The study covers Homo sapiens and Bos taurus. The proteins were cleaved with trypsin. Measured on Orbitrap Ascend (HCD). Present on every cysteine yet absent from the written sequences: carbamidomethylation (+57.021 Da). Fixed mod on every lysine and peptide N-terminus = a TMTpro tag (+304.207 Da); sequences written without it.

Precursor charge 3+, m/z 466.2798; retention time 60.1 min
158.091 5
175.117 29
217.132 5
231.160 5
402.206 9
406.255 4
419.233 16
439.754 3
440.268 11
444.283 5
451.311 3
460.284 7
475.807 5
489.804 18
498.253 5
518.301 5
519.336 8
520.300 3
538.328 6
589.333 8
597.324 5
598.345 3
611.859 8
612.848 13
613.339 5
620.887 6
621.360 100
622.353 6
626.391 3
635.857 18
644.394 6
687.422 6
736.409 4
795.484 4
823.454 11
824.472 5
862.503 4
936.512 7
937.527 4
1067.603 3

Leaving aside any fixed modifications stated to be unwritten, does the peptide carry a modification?
None.

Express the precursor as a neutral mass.
In daltons, 1395.818, from (m/z − 1.00728) × 3.

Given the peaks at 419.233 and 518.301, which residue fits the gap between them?
The peaks are 99.068 apart, matching valine (V) with residue mass 99.068.

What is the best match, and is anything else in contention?
RLSFAVPFR
Est. probability: 99%

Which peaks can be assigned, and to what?
158.091 y1-NH3, 175.117 y1, 231.160 b1 2+, 402.206 y3-NH3, 419.233 y3, 440.268 b5 2+, 460.284 p-H2O 3+, 489.804 b6 2+, 518.301 y4, 538.328 b7 2+, 589.333 y5, 611.859 b8 2+, 644.394 b3-NH3, 736.409 y6, 823.454 y7, 862.503 b5-NH3, 936.512 y8

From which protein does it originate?
DNA-dependent protein kinase catalytic subunit (PRKDC, P78527, Homo sapiens), residues 891 to 899.